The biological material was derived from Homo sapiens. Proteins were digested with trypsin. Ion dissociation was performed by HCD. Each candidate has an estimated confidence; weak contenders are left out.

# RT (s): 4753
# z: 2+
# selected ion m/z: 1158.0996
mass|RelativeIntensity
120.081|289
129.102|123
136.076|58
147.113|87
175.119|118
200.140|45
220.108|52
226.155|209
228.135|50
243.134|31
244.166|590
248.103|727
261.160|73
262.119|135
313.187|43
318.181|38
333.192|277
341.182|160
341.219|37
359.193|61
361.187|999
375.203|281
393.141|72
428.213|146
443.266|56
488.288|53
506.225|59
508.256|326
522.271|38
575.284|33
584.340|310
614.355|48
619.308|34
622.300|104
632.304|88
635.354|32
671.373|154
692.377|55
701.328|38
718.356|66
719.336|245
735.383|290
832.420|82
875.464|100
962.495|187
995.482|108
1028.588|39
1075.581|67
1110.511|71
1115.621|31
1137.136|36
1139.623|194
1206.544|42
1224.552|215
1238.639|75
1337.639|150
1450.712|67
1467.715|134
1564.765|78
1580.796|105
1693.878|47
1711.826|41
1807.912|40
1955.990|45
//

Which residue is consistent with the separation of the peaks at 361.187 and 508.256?
The spacing of 147.069 matches phenylalanine (F), whose residue mass is 147.068.

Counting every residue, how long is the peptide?
Number of residues: 20.

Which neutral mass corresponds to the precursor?
The calculation (m/z − 1.00728) × 2 returns 2314.185 Da.

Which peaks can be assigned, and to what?
147.113	y1 +K
244.166	y2 +P
359.193	y3 +D
584.340	y5 +PK
671.373	y6 +S
875.464	y8 +GF
1075.581	y10 +IS
1238.639	y11 +Y
1467.715	y13 +ND
1580.796	y14 +I
1693.878	y15 +L
1807.912	y16 +N
248.103	b2 +(carb)-GF
361.187	b3 +I
508.256	b4 +F
622.300	b5 +N
735.383	b6 +L
129.102	y1-H2O
226.155	y2-H2O
341.182	y3-H2O
718.356	b6-NH3
220.108	a2
333.192	a3
200.140	NL-CO internal
228.135	NL internal
261.160	FI internal
262.119	FN internal
313.187	SPK internal
341.219	NLI internal
375.203	IFN internal
393.141	NDY internal
428.213	SPKD internal
488.288	IFNL internal
506.225	INDY internal
522.271	FIFN internal
120.081	Imm-F
136.076	Imm-Y

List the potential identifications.
(carb)-GFIFNLINDYISGFSPKDPK
Estimated confidence: fairly confident, 90%

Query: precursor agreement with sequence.
Calculated m/z 1158.0890 implies an error of +9.2 ppm.

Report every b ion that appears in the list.
b2, b3, b4, b5 and b6.